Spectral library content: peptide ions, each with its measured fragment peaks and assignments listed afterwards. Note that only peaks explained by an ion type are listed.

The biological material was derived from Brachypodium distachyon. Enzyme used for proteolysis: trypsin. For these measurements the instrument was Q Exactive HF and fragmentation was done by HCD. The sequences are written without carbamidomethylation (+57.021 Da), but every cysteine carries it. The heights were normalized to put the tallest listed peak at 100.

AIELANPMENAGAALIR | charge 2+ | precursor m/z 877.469
157.134 35 a2
175.119 13 y1
185.128 52 b2
186.087 7 internal AN
215.139 6 internal IE-CO
243.134 14 internal IE
288.202 4 y2
296.160 7 b3-H2O
299.172 6 internal LAN
314.171 59 b3
358.143 5 internal PME
401.285 5 y3
427.255 19 b4
470.296 5 a5
472.325 5 y4
498.295 9 b5
571.802 6 y11++
600.387 12 y6
671.424 8 y7
785.466 16 y8
914.504 11 y9
1045.535 7 y10
1142.600 100 y11
1256.638 35 y12
1327.683 20 y13
Assignment confidence: 0.99

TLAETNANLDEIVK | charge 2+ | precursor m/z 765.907
129.102 31 y1-H2O
130.087 15 y1-NH3
147.113 26 y1
187.144 100 a2
201.087 12 internal AE
215.139 58 b2
246.181 9 y2
286.176 19 b3
415.217 8 b4
830.468 13 y7
901.497 12 y8
1015.543 14 y9
1116.594 18 y10
1245.616 10 y11
1316.665 19 y12
Assignment confidence: 0.99

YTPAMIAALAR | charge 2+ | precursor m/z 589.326
136.076 97 Imm-Y
175.119 64 y1
237.122 64 a2
265.119 28 b2
300.136 46 internal PAM
430.277 29 y4
501.314 74 y5
614.397 56 y6
745.440 74 y7
816.474 50 y8
913.529 100 y9
Assignment confidence: 0.99

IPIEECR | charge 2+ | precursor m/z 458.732
158.093 21 y1-NH3
175.119 94 y1
183.149 100 a2
211.144 43 b2
335.149 20 y2
402.190 45 y6++
464.194 19 y3
593.234 89 y4
706.318 74 y5
803.364 40 y6
Assignment confidence: 0.99